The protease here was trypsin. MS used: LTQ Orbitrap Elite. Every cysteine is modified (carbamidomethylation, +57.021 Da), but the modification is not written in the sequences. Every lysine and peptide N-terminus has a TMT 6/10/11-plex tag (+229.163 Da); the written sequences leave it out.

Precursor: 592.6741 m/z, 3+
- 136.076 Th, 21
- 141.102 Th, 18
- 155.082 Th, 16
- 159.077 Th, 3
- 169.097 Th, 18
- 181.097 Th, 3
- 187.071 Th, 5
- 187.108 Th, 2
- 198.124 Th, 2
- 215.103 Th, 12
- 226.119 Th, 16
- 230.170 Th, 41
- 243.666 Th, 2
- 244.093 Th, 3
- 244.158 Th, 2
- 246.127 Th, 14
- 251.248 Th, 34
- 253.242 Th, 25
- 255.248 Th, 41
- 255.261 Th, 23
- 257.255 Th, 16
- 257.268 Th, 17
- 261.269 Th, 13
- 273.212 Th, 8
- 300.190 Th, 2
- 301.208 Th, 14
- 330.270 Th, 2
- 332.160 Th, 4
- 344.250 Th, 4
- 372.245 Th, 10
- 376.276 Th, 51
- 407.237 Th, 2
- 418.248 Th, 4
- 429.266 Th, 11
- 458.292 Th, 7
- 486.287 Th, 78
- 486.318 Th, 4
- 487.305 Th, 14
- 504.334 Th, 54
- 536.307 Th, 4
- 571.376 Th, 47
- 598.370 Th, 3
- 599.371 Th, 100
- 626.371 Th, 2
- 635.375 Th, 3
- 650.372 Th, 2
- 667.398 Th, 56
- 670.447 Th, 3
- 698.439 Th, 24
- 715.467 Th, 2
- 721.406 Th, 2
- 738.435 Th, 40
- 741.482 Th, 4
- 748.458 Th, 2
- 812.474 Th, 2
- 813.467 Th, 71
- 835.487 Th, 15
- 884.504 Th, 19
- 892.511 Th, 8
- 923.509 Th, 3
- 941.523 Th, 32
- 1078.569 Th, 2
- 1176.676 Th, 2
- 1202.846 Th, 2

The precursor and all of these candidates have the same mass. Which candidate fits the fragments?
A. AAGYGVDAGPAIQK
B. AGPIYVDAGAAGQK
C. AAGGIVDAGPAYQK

Choose C, AAGGIVDAGPAYQK.

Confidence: confident, 99%
Annotated peaks: 136.076 [Y immonium], 141.102 [int. PA-CO], 155.082 [int. GP], 159.077 [int. DA-CO], 169.097 [int. PA], 187.071 [int. DA], 187.108 [int. VD-CO], 215.103 [int. VD], 226.119 [int. AGP], 230.170 [intact tag], 244.093 [int. DAG], 244.158 [y2-NH3 2+], 273.212 [a1], 301.208 [b1], 332.160 [int. PAY], 344.250 [a2], 372.245 [b2], 376.276 [y1], 418.248 [y5 2+], 429.266 [b3], 458.292 [a4], 486.287 [b4], 487.305 [y2-NH3], 504.334 [y2], 571.376 [a5], 599.371 [b5], 650.372 [y3-NH3], 667.398 [y3], 670.447 [a6], 698.439 [b6], 721.406 [y4-NH3], 738.435 [y4], 813.467 [b7], 835.487 [y5], 884.504 [b8], 892.511 [y6], 923.509 [b9-H2O], 941.523 [b9], 1078.569 [y8]